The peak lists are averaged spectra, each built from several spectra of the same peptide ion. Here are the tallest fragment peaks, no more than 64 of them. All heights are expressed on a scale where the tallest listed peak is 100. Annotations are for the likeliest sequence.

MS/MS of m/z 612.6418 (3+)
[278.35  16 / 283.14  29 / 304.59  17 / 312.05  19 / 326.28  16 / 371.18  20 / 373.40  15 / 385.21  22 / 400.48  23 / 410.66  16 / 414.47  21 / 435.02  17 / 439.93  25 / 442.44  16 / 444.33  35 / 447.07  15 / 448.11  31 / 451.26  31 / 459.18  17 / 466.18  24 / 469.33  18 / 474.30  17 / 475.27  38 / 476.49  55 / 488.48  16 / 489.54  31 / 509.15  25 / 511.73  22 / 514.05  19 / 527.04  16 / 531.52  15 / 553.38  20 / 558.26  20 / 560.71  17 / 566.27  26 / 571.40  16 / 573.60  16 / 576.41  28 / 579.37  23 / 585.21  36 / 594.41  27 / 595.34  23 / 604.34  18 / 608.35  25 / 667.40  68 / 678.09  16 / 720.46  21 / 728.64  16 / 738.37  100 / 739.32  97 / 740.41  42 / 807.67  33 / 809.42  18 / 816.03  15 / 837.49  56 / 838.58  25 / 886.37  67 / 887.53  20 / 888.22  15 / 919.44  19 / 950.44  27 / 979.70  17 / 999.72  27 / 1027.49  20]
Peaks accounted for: 326.28 is b3; 566.27 is y4; 585.21 is b11 2+; 608.35 is b6; 667.40 is y5; 738.37 is y6; 837.49 is y7; 838.58 is y7 M+1; 886.37 is b8; 887.53 is b8 M+1; 950.44 is y8
Match: PIDPNAMFLVATNNYR (99%)
Modified residues: none
Calculated mass: 1834.9036 Da
Organism: Escherichia coli

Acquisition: Sample origin: Escherichia coli. Fragmentation by HCD. Fragment masses are of low resolution, good to about 0.5 m/z.